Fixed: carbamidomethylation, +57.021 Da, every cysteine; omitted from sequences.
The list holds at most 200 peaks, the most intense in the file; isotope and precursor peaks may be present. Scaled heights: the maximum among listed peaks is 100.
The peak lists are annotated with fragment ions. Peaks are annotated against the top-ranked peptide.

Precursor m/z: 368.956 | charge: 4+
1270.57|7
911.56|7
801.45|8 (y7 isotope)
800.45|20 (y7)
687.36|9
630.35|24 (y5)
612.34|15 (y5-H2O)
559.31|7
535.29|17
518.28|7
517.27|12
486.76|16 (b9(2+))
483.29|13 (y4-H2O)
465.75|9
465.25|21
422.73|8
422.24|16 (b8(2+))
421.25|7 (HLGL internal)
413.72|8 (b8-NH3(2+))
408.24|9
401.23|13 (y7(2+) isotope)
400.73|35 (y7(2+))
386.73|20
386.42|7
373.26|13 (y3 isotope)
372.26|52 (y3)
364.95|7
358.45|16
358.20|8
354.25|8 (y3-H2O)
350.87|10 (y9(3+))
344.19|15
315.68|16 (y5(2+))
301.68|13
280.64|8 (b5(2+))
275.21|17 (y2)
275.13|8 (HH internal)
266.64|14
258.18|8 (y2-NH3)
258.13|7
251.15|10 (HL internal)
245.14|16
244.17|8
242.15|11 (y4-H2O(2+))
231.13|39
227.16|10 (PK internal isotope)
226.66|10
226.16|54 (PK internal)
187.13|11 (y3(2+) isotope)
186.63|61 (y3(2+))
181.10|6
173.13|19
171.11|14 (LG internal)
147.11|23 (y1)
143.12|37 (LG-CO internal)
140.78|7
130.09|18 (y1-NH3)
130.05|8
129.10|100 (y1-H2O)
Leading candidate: [+43.0058]-GGKHHLGLEEPKK [0.80] / another sequence or form [0.20]

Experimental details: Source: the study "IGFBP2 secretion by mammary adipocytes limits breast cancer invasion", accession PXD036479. Source species: Homo sapiens. Sample details: material: conditioned medium; extract: GFP-trap immunoprecipitation after DTBP cross-linking. Cleaved with trypsin. Acquisition: HCD on Q Exactive HF.